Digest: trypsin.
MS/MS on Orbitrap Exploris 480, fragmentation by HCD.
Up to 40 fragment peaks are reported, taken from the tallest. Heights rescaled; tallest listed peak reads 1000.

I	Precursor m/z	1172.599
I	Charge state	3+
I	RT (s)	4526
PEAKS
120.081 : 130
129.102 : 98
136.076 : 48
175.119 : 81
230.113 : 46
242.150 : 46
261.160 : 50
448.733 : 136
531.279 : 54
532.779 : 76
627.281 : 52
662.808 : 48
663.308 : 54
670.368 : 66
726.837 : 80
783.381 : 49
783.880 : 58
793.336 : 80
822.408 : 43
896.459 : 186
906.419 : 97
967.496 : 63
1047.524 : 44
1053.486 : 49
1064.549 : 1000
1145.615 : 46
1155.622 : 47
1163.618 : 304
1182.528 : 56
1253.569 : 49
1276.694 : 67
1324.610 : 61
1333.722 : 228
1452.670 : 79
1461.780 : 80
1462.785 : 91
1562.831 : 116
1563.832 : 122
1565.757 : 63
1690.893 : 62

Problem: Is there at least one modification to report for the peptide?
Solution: No modification to report.

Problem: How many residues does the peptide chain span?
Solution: The peptide has 31 residues.

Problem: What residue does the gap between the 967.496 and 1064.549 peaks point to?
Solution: With a residue mass of 97.053, proline (P) matches the gap of 97.053.

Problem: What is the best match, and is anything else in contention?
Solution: EYNEKEIFEAAQIFLQTQGIVPAPESSHAIR
Confidence: confident

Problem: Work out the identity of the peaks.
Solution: 120.081 F immonium, 136.076 Y immonium, 175.119 y1, 230.113 int QT, 242.150 int QI, 261.160 int IF, 448.733 y8(2+), 532.779 y10(2+), 662.808 b11(2+), 663.308 b11(2+) isotope, 670.368 y6, 726.837 b12(2+), 783.381 b13(2+), 783.880 b13(2+) isotope, 793.336 b6, 896.459 y8, 906.419 b7, 967.496 y9, 1047.524 y10-NH3, 1053.486 b8, 1064.549 y10, 1145.615 y11-H2O, 1163.618 y11, 1182.528 b9, 1253.569 b10, 1276.694 y12, 1324.610 b11, 1333.722 y13, 1452.670 b12, 1461.780 y14, 1462.785 y14 isotope, 1562.831 y15, 1563.832 y15 isotope, 1565.757 b13, 1690.893 y16

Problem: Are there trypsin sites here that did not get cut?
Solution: Cleavage did not occur after K5; the total is 1.

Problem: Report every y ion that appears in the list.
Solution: y1, y6, y8, y9, y10, y11, y12, y13, y14, y15 and y16.